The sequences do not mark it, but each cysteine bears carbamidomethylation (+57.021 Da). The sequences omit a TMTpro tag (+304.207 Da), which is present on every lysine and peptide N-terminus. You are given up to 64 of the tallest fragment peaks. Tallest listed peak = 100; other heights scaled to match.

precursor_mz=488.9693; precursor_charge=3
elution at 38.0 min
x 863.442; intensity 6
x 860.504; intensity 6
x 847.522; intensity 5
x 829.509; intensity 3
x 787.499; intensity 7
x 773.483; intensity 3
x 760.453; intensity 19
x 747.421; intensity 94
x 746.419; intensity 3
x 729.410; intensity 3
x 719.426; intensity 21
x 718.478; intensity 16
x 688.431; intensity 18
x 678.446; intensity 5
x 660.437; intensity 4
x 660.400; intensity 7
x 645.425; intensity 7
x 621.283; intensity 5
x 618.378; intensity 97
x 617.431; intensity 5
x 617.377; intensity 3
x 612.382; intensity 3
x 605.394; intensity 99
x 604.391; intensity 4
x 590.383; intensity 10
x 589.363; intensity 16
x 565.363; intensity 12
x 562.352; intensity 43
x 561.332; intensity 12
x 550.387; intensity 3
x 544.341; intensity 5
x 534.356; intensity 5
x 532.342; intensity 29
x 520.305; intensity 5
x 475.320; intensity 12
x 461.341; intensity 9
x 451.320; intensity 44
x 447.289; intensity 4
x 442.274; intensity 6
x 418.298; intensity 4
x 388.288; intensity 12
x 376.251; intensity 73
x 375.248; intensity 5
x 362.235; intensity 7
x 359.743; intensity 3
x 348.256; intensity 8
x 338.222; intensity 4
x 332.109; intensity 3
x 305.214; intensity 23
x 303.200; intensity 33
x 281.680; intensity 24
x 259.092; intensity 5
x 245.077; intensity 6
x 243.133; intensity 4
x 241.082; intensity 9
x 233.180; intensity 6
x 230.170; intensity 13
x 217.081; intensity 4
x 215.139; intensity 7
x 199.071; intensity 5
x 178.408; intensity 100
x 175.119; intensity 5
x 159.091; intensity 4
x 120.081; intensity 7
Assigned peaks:
y3	605.394
b3	618.378
b4	747.421
b1	376.251
y1	451.320
y3^2+	303.200
tag ion	305.214
a4	719.426
y4	718.478
a3	590.383
int(EE-18)	241.082
a2	461.341
a1	348.256
int(LE-28)	215.139
b5	860.504
int(EE)	259.092
y2	534.356
y5	847.522
int(LE)	243.133
y5-18	829.509
b4-18	729.410
y4^2+	359.743
ID: ALEELAT[-18.0106]K
P(correct): 0.90
Mods: dehydration on T7 | Elemental formula: C54[13C]14H115N11[15N]4O19 | Precursor mass error: +1.1 ppm | Matched intensity: 56% | Backbone bonds with an ion: 6 of 7 | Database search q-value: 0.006 | From protein: Tubulin polymerization-promoting protein family member 3 (TPPP3, Q9BW30) | Residues: 78-85 | Species: Homo sapiens | Neutral mass: 1463.886 Da | Order not fixed by the main ion series: L2-E3

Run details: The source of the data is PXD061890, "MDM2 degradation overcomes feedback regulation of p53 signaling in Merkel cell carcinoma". Taxon: Homo sapiens. Digestion: trypsin. MS/MS on Orbitrap Fusion Lumos, fragmentation by HCD.